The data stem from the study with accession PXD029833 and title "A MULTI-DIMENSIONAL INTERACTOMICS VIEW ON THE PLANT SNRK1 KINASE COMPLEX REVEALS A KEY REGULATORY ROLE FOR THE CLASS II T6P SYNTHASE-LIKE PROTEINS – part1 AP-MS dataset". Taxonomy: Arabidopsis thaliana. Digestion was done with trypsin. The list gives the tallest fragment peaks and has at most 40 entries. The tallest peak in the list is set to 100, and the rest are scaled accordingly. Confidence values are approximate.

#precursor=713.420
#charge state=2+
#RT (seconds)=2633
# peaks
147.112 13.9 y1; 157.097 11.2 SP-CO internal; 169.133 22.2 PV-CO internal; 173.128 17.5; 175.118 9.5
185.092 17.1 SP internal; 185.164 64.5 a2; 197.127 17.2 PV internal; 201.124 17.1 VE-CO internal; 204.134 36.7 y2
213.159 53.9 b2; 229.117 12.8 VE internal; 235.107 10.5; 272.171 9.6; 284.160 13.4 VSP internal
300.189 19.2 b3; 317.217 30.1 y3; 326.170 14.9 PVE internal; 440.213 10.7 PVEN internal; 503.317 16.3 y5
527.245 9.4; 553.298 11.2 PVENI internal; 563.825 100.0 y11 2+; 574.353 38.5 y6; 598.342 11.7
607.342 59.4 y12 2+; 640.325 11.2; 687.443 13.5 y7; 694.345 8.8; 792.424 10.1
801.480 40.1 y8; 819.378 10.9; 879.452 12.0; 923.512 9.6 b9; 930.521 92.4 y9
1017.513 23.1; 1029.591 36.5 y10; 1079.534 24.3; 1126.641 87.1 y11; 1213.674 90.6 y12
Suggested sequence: LVSPVENIASVIGK
Confidence: very strong
Modifications: none
Molecular formula: C64H112N16O20
Calculated monoisotopic mass: 1424.8239 Da
Explained intensity: 85%
Bond coverage: 11 of 13
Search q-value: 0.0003
Precursor neutral mass: 1424.825 Da